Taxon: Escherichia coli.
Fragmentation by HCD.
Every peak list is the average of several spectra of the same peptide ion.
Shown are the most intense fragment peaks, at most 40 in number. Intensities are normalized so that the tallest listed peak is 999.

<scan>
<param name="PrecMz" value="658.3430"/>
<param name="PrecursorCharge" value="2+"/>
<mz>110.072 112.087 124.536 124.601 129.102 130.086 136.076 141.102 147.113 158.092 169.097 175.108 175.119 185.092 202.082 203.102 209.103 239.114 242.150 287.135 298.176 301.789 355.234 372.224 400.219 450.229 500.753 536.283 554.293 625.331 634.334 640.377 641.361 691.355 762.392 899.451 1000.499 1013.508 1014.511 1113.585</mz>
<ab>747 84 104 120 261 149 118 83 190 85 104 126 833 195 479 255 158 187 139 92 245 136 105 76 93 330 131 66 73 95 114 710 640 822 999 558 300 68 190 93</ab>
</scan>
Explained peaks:
- y1, 175.119
- y6, 634.334
- y7, 691.355
- y8, 762.392
- y9, 899.451
- y9++, 450.229
- y10, 1000.499
- y10++, 500.753
- y11, 1113.585
- b2, 203.102
- b5, 554.293
- b6, 625.331
- y1-NH3, 158.092
- b2-H2O, 185.092
- b3-H2O, 298.176
- b5-H2O, 536.283
- a2, 175.108
- int HA, 209.103
- int TH, 239.114
- imm. H, 110.072
- imm. R-NH3, 112.087
Potential peptides:
#1 TTLTHAGGITGMR	0.99
From protein: Starvation-sensing protein RspA (rspA, P38104)
Residues: 286-298